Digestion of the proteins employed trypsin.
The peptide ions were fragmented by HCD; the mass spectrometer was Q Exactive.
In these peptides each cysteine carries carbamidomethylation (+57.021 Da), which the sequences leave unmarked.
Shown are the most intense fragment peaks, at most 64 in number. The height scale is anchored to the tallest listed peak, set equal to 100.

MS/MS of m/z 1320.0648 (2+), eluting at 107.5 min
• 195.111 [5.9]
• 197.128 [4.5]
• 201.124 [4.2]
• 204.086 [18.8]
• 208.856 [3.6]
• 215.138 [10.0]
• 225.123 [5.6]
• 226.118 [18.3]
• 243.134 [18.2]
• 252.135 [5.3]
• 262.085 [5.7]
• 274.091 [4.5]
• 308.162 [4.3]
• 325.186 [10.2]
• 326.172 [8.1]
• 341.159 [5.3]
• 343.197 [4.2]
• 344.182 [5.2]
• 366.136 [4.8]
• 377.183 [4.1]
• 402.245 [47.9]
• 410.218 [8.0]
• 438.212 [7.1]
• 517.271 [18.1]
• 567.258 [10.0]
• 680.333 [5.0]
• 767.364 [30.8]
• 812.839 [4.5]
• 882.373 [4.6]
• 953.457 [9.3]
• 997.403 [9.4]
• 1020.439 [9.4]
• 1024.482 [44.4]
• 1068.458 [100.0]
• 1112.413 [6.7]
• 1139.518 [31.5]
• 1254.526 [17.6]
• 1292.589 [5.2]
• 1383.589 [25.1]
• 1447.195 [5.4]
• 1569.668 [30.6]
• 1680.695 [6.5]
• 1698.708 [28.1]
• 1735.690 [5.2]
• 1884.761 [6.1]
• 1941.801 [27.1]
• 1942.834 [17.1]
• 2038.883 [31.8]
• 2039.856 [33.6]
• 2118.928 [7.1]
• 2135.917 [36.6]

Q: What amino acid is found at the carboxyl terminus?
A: Arginine, i.e. R.

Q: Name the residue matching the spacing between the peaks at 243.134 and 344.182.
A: Gap: 101.048 | Match: threonine (T) | Residue mass: 101.048

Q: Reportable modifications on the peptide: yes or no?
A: Modifications to report: none.

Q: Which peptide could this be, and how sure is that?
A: ELTCPPGWEWEDDAWSYDINR - 99%

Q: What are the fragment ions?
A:
| m/z | ion |
|---|---|
| 195.111 | PP internal |
| 215.138 | a2 |
| 225.123 | b2-H2O |
| 243.134 | b2 |
| 252.135 | PPG internal |
| 262.085 | TC internal |
| 326.172 | b3-H2O |
| 341.159 | PGW internal |
| 344.182 | b3 |
| 402.245 | y3 |
| 438.212 | PPGW internal |
| 517.271 | y4 |
| 567.258 | PPGWE internal |
| 680.333 | y5 |
| 767.364 | y6 |
| 953.457 | y7 |
| 1024.482 | y8 |
| 1068.458 | y17²⁺ |
| 1139.518 | y9 |
| 1254.526 | y10 |
| 1383.589 | y11 |
| 1569.668 | y12 |
| 1680.695 | y13-H2O |
| 1698.708 | y13 |
| 1884.761 | y14 |
| 1941.801 | y15 |
| 2038.883 | y16 |
| 2135.917 | y17 |

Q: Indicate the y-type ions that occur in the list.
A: y3, y4, y5, y6, y7, y8, y9, y10, y11, y12, y13, y14, y15, y16 and y17.

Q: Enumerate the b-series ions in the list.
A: b2 and b3.